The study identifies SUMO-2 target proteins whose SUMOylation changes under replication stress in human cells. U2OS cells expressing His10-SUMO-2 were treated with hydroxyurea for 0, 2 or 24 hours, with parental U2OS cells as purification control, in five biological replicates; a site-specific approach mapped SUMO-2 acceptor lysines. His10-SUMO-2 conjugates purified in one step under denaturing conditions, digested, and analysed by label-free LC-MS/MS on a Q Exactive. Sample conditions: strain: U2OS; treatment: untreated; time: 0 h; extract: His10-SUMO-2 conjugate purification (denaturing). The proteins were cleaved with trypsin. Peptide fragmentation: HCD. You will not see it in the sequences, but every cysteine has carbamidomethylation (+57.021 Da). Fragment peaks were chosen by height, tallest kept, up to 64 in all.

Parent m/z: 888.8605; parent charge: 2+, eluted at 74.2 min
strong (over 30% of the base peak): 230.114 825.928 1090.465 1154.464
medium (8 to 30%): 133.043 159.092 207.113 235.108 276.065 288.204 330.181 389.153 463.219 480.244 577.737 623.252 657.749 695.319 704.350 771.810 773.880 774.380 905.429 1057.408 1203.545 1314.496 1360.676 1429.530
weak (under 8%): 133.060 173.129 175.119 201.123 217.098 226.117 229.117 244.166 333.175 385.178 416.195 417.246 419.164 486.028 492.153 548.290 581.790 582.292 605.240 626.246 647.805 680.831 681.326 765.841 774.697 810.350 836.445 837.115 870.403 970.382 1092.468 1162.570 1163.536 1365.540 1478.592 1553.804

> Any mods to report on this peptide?
Yes, it bears oxidation on M10.

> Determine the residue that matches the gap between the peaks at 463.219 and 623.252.
The peaks are 160.033 apart, matching cysteine (C) with carbamidomethylation with residue mass 160.031.

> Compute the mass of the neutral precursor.
1775.706 Da, found by subtracting 1.00728 from the m/z and multiplying the difference by 2.

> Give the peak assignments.
133.043 → immonium C(cam)
173.129 → internal SL-CO
175.119 → y(1)
201.123 → internal SL
207.113 → a(2)
217.098 → b(2)-H2O
229.117 → internal LD
235.108 → b(2)
276.065 → internal DC
288.204 → y(2)
330.181 → b(3)-H2O
389.153 → internal LDC
417.246 → y(3)
463.219 → b(4)
548.290 → y(4)
577.737 → y(9)++
605.240 → b(5)-H2O
623.252 → b(5)
657.749 → y(10)++
695.319 → y(5)
771.810 → y(12)++
810.350 → y(6)
970.382 → y(7)
1057.408 → y(8)
1090.465 → y(9)-CH4SO
1154.464 → y(9)
1314.496 → y(10)
1429.530 → y(11)

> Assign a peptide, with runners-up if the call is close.
1. FSLDCPSCDM[Oxidation]MELR 90%
2. FSLDCPSCDMM[Oxidation]ELR 5%

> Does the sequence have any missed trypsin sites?
Missed cleavages: none.